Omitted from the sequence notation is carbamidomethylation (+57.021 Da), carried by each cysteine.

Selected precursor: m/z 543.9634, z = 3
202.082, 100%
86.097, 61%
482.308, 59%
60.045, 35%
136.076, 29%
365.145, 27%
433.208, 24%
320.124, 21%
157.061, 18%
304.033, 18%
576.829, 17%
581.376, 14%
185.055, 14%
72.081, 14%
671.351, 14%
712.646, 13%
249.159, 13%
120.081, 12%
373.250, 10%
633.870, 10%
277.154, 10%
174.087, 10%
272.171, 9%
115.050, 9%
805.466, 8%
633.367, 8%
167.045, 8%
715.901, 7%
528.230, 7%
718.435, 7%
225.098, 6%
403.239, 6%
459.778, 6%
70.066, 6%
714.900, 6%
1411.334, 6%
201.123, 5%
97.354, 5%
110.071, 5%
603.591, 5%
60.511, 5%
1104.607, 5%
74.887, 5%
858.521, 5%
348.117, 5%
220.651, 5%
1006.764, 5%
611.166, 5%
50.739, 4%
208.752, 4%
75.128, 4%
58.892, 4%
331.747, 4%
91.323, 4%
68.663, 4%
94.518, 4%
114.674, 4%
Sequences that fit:
1. SNYLSFLSHVPIPR | 99%
Modified residues: none | Chemical formula: C76H116N20O20 | Share of listed intensity explained: 70% | Backbone bonds with an ion: 9 of 13 | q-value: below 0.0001 | Source protein: 6-phosphogluconolactonase (CNAG_01216, J9VKE5) | Species: Cryptococcus neoformans | Neutral mass: 1628.868 Da | Residues the ladder does not order: S1-N2, S5-F6, P11-I12, P13-R14
Ion assignments: y2+ = 272.171, y4+ = 482.308, y5+ = 581.376, y6+ = 718.435, y7+ = 805.466, y7++ = 403.239, y8++ = 459.778, y10++ = 576.829, y11++ = 633.367, y12++ = 714.900, b2+ = 202.082, b3+ = 365.145, b2-NH3+ = 185.055, b3-NH3+ = 348.117, b12-NH3++ = 671.351, a1+ = 60.045, a2+ = 174.087, internal-LS = 201.123, internal-SH = 225.098, internal-YL-CO = 249.159, internal-YL = 277.154, imm P = 70.066, imm V = 72.081, imm L/I = 86.097, imm H = 110.071, imm F = 120.081, imm Y = 136.076, y11++ isotope = 633.870

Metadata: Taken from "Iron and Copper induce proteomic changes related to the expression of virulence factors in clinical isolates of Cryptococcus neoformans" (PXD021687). Organism of origin: Cryptococcus neoformans VNI. Sample conditions: strain: clinical isolate 2807 (VNI); material: cytoplasmic protein extract of yeast cells; medium: minimal medium. Digest: trypsin. Data acquired on Q Exactive HF.